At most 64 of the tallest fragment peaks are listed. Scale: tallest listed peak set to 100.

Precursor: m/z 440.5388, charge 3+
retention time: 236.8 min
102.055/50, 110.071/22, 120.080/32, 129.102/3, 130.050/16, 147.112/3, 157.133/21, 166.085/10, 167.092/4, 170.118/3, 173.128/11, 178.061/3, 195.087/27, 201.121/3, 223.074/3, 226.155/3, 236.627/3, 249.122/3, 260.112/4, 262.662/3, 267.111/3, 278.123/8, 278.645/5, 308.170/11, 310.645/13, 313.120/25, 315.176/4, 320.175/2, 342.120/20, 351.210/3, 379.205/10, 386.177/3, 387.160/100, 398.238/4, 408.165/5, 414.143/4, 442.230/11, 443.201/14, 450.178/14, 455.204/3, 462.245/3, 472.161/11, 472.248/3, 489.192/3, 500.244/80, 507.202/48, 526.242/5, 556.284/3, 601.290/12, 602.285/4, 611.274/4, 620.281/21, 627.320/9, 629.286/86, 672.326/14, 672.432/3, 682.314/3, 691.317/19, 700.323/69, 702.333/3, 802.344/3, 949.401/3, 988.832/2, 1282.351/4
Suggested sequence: RDDLEALGHM(ox)F (99%)
Modifications: oxidation on M10 | Chemical formula: C56H86N16O19S | Mass error: -2.3 ppm | Explained intensity: 82% | Bond coverage: 8 of 10 | Observed mass: 1318.595 Da
Peak annotations:
ion	m/z
y1	166.085
y2	313.120
y3	450.178
y4	507.202
y5	620.281
y5++	310.645
y6	691.317
b3	387.160
b4	500.244
b5	629.286
b6	700.323
y2-CH4SO	249.122
y3-CH4SO	386.177
y4-CH4SO	443.201
y4-H2O	489.192
y5-CH4SO	556.284
y5-CH4SO++	278.645
y6-CH4SO	627.320
y7-H2O	802.344
b5-H2O	611.274
b6-H2O	682.314
a4	472.248
a5	601.290
a6	672.326
internal-GH-CO	167.092
internal-GH	195.087
internal-LGH	308.170
internal-GHM(ox)	342.120
internal-ALGH	379.205
internal-LGHM(ox)	455.204
immonium E	102.055
immonium H	110.071
immonium F	120.080

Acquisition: Sample source (organism): Homo sapiens. Which fragmentation method? HCD.